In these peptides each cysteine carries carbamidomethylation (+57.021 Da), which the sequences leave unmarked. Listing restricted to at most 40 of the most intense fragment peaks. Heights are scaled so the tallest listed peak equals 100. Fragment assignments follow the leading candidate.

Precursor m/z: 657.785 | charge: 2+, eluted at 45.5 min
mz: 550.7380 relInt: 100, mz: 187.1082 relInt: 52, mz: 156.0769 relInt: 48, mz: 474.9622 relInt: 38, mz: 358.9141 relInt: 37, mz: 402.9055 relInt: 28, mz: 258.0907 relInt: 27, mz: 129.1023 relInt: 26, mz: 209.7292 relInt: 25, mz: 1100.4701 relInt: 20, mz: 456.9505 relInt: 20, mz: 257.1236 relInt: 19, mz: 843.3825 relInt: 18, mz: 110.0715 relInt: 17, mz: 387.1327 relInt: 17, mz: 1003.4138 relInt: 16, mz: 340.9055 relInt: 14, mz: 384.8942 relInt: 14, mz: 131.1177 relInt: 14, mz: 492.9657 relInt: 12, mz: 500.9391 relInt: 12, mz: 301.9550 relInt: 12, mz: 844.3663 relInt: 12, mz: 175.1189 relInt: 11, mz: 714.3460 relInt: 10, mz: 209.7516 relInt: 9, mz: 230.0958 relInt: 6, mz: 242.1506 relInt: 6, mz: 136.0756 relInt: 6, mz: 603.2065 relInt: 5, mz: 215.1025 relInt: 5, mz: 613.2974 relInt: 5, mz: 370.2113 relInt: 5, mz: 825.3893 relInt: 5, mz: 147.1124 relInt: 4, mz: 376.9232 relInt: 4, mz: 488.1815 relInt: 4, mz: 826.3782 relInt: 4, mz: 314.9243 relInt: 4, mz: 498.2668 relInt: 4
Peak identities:
550.74 y9++
187.11 a2+
156.08 y1+
258.09 internal PC
1100.47 y9+
257.12 y2+
843.38 y7+
110.07 imm(H)
387.13 internal PCE
1003.41 y8+
714.35 y6+
230.10 internal PC-CO
242.15 internal QL
603.21 internal PCETD
215.10 b2+
613.30 y5+
370.21 y3+
488.18 internal PCET
498.27 y4+
Hits:
- DVPCETDQLTH (99%)
PTMs: only the fixed ones | Chemical formula: C53H83N15O22S | Monoisotopic mass: 1313.5558 Da | Intensity explained: 55% | Backbone bonds with an ion: 9 of 10 | Measured neutral mass: 1313.555 Da

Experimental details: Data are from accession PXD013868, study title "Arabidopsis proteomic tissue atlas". Organism: Arabidopsis thaliana. Sample conditions: strain: Columbia-0; genotype: wild type. Proteolytic enzyme: trypsin. The mass spectrometer used was Q Exactive HF, with HCD as the fragmentation method.